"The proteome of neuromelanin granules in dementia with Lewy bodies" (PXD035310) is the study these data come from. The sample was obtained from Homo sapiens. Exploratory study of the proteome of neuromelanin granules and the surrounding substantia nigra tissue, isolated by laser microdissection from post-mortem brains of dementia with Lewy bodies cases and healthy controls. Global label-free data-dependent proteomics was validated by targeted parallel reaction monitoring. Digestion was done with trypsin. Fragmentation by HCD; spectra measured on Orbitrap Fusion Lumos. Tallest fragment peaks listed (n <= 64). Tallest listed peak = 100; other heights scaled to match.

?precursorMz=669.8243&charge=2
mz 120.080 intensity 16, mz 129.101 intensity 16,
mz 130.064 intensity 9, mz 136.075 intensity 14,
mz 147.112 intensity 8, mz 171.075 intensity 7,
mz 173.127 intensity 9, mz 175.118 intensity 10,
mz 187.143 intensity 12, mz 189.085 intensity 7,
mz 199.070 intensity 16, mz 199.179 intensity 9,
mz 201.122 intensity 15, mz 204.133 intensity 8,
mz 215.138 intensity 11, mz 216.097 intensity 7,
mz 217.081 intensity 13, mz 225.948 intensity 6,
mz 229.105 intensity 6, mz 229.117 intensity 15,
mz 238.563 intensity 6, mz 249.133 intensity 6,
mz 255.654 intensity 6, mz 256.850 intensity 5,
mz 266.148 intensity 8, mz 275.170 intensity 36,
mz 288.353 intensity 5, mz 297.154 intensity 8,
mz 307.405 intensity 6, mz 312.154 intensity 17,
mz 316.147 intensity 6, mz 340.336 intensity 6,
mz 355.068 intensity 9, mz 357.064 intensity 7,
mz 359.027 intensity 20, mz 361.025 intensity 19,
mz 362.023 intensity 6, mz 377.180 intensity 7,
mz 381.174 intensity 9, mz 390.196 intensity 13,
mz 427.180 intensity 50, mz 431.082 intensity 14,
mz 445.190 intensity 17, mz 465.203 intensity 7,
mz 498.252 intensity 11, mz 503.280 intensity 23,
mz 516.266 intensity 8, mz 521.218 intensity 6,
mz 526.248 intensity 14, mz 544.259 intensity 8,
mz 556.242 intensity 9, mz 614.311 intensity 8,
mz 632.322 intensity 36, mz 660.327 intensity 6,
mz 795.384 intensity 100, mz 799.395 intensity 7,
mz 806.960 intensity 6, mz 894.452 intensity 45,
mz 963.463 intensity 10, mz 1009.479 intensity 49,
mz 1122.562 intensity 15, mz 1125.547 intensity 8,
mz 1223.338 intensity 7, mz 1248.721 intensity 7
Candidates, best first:
  ESLDVYELD(cam)AK (confidence 30%)
  ESLDVYELDAK(cam) (confidence 10%)
These differ only in where the modification sits.
Precursor neutral mass: 1337.634 Da
Peak labels (top candidate):
mz 120.080 intensity 16 ?, mz 129.101 intensity 16 y1-18,
mz 130.064 intensity 9 ?, mz 136.075 intensity 14 imm Y,
mz 147.112 intensity 8 y1, mz 171.075 intensity 7 ?,
mz 173.127 intensity 9 ?, mz 175.118 intensity 10 ?,
mz 187.143 intensity 12 ?, mz 189.085 intensity 7 a2,
mz 199.070 intensity 16 b2-18, mz 199.179 intensity 9 ?,
mz 201.122 intensity 15 y2-17, mz 204.133 intensity 8 ?,
mz 215.138 intensity 11 ?, mz 216.097 intensity 7 ?,
mz 217.081 intensity 13 b2, mz 225.948 intensity 6 ?,
mz 229.105 intensity 6 ?, mz 229.117 intensity 15 int LD,
mz 238.563 intensity 6 ?, mz 249.133 intensity 6 ?,
mz 255.654 intensity 6 ?, mz 256.850 intensity 5 ?,
mz 266.148 intensity 8 ?, mz 275.170 intensity 36 ?,
mz 288.353 intensity 5 ?, mz 297.154 intensity 8 ?,
mz 307.405 intensity 6 ?, mz 312.154 intensity 17 b3-18,
mz 316.147 intensity 6 int SLD, mz 340.336 intensity 6 ?,
mz 355.068 intensity 9 ?, mz 357.064 intensity 7 ?,
mz 359.027 intensity 20 ?, mz 361.025 intensity 19 ?,
mz 362.023 intensity 6 ?, mz 377.180 intensity 7 ?,
mz 381.174 intensity 9 ?, mz 390.196 intensity 13 y3,
mz 427.180 intensity 50 b4-18, mz 431.082 intensity 14 ?,
mz 445.190 intensity 17 b4, mz 465.203 intensity 7 ?,
mz 498.252 intensity 11 ?, mz 503.280 intensity 23 y4,
mz 516.266 intensity 8 a5, mz 521.218 intensity 6 ?,
mz 526.248 intensity 14 b5-18, mz 544.259 intensity 8 b5,
mz 556.242 intensity 9 ?, mz 614.311 intensity 8 y5-18,
mz 632.322 intensity 36 y5, mz 660.327 intensity 6 ?,
mz 795.384 intensity 100 y6, mz 799.395 intensity 7 ?,
mz 806.960 intensity 6 ?, mz 894.452 intensity 45 y7,
mz 963.463 intensity 10 ?, mz 1009.479 intensity 49 y8,
mz 1122.562 intensity 15 y9, mz 1125.547 intensity 8 ?,
mz 1223.338 intensity 7 ?, mz 1248.721 intensity 7 ?